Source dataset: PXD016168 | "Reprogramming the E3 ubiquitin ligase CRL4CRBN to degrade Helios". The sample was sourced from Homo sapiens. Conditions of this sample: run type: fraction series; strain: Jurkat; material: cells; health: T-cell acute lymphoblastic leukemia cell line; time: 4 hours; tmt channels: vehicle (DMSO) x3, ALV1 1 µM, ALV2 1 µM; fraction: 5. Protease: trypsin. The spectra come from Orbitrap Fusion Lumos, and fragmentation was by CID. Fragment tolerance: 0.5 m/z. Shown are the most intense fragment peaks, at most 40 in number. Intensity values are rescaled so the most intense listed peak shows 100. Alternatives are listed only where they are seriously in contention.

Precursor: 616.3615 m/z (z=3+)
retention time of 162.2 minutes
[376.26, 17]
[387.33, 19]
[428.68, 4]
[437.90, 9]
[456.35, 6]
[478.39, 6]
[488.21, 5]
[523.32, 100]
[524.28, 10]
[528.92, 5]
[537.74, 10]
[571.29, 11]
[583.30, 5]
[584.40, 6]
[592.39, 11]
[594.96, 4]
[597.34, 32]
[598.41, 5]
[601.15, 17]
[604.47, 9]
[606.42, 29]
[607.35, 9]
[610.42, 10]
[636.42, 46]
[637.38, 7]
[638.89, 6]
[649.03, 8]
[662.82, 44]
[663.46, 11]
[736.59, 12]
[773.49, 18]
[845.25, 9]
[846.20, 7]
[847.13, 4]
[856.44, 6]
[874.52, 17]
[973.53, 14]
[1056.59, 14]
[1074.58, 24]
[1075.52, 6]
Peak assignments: 523.32 [y2] | 636.42 [y3] | 662.82 [b10^2] | 597.34 [b9-H2O^2] | 606.42 [b9^2] | 1074.58 [b8] | 387.33 [y4^2] | 773.49 [y4] | 376.26 [y1] | 874.52 [y5] | 1056.59 [b8-H2O] | 973.53 [b7 or y6] | 736.59 [b11^2] | 571.29 [b3] | 610.42 [prec-H2O^3] | 537.74 [b8^2] | 524.28 [y2 M+1] | 437.90 [b6^2 or y5^2] | 637.38 [y3 M+1] | 1075.52 [b8 M+1] | 456.35 [b2] | 638.89 [y9^2] | 528.92 [b8-H2O^2]
Peptide: (+229.16)-LLDSST(+27.99)VTHLFK(+229.16), 65%; alternatively (+229.16)-LLDSS(+27.99)TVTHLFK(+229.16), 5%; alternatively none of these, 30%
The site of the modification is ambiguous.